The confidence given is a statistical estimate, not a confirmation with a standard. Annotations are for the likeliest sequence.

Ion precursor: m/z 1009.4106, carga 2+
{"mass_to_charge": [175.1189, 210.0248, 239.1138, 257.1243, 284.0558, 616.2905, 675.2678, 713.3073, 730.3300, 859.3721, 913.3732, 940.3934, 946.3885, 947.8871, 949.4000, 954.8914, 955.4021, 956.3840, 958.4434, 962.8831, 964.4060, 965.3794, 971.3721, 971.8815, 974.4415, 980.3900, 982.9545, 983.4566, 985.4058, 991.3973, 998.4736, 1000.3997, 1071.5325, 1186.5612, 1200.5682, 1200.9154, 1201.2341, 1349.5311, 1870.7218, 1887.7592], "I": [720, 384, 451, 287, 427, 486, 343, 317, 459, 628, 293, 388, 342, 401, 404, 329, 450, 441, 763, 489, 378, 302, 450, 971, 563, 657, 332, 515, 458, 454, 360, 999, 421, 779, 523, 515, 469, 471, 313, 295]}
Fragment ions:
y1 175.1189
y4 616.2905
y5 730.3300
y6 859.3721
y7 958.4434
y8 1071.5325
b2 257.1243
y5-NH3 713.3073
b2-H2O 239.1138
precursor-H2O²⁺ 1000.3997
Peptide: QQC(cam)FSKDIVENYFMR and an iron(III) ion in place of three protons (+52.911 Da), position not fixed by the fragments (confidence 90%)
Organism: Homo sapiens

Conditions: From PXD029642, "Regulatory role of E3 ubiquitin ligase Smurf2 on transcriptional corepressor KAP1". Source species: Homo sapiens. Sample details: strain: HEK293T; material: cells; genotype: FLAG-KAP1 overexpression. The proteins underwent trypsin digestion. Spectra were recorded on Q Exactive using HCD fragmentation.